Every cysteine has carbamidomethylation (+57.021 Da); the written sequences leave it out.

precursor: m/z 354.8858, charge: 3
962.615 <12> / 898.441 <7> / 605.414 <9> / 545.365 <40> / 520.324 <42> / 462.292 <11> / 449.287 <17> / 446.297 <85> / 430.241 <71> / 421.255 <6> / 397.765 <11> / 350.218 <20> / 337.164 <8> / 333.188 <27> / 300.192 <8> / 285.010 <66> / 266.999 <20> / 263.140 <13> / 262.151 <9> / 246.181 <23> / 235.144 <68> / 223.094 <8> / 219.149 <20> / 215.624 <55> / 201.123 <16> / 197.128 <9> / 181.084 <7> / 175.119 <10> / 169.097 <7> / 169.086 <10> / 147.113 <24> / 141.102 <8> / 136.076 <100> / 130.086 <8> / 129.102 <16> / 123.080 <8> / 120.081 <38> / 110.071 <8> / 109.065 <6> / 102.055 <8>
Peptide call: LVHVAIPASR (0.99)
Mods: none
Chemical formula: C48H83N15O12
Calculated monoisotopic mass: 1061.6346 Da
Matched intensity: 28%
Cleavages seen: 7 of 9
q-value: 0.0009
Measured neutral mass: 1061.636 Da
Termini: one end was not made by the enzyme
Marked peaks:
* 110.071 = imm. H
* 175.119 = y1+
* 215.624 = y4++
* 262.151 = y2+
* 333.188 = y3+
* 350.218 = b3+
* 421.255 = internal HVAI
* 430.241 = y4+
* 449.287 = b4+
* 520.324 = b5+

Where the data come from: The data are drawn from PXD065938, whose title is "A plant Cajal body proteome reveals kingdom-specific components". In terms of species, the sample is from Nicotiana benthamiana. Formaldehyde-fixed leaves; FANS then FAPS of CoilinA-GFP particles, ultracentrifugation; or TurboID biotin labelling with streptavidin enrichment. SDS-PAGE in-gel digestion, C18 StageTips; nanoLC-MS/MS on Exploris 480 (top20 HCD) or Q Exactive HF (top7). The sample: material: leaf nuclear fractions and isolated Cajal bodies; extract: fluorescence-activated sorted nuclei and particles, crosslink reversed; method: label-free, Orbitrap Exploris 480, top20 HCD; pooled peak list. Digestion protease: trypsin. The peak lists were processed by MaxQuant, which moves fragments of known charge to their 1+ m/z.